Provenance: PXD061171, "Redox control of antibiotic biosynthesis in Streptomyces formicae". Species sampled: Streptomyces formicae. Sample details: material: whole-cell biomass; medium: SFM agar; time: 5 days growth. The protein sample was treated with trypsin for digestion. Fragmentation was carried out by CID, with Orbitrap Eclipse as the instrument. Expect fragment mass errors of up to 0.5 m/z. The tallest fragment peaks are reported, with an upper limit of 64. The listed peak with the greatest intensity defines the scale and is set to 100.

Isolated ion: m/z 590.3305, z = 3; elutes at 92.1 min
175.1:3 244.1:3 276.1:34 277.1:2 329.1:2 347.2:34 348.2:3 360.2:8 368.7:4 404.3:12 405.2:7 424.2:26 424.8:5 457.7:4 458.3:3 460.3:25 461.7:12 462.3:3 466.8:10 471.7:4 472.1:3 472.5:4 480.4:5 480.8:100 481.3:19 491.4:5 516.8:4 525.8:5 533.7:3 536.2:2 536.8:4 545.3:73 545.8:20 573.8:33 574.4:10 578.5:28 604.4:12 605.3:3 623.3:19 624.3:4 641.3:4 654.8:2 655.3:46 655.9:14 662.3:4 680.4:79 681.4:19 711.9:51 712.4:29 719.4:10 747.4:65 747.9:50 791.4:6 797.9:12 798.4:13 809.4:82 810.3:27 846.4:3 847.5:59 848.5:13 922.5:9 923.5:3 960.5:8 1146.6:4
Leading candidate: (tmtpro)-VSLDQIEGYLATR [99%]
Calculated monoisotopic mass: 1767.9692 Da | Bond coverage: 12 of 12 | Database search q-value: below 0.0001 | From protein: Glycine--tRNA ligase (glyQS, A0A291Q815) | Position in protein: 444-456
Marked peaks:
175.1 3 y1
244.1 3 ?
276.1 34 y2
277.1 2 ?
329.1 2 y3-H2O
347.2 34 y3
348.2 3 ?
360.2 8 b4++
368.7 4 ?
404.3 12 b1
405.2 7 ?
424.2 26 b5++
424.8 5 ?
457.7 4 ?
458.3 3 ?
460.3 25 y4
461.7 12 y8++
462.3 3 ?
466.8 10 ?
471.7 4 b6-H2O++
472.1 3 ?
472.5 4 ?
480.4 5 ?
480.8 100 b6++
481.3 19 ?
491.4 5 b2
516.8 4 y9-H2O++
525.8 5 y9++
533.7 3 ?
536.2 2 ?
536.8 4 ?
545.3 73 b7++
545.8 20 ?
573.8 33 b8++
574.4 10 ?
578.5 28 ?
604.4 12 b3
605.3 3 ?
623.3 19 y5
624.3 4 y5 isotope
641.3 4 ?
654.8 2 ?
655.3 46 b9++
655.9 14 ?
662.3 4 y6-H2O
680.4 79 y6
681.4 19 y6 isotope
711.9 51 b10++
712.4 29 ?
719.4 10 b4
747.4 65 b11++
747.9 50 ?
791.4 6 y7-H2O
797.9 12 ?
798.4 13 b12++
809.4 82 y7
810.3 27 y7 isotope
846.4 3 ?
847.5 59 b5
848.5 13 b5 isotope
922.5 9 y8
923.5 3 y8 isotope
960.5 8 b6
1146.6 4 b8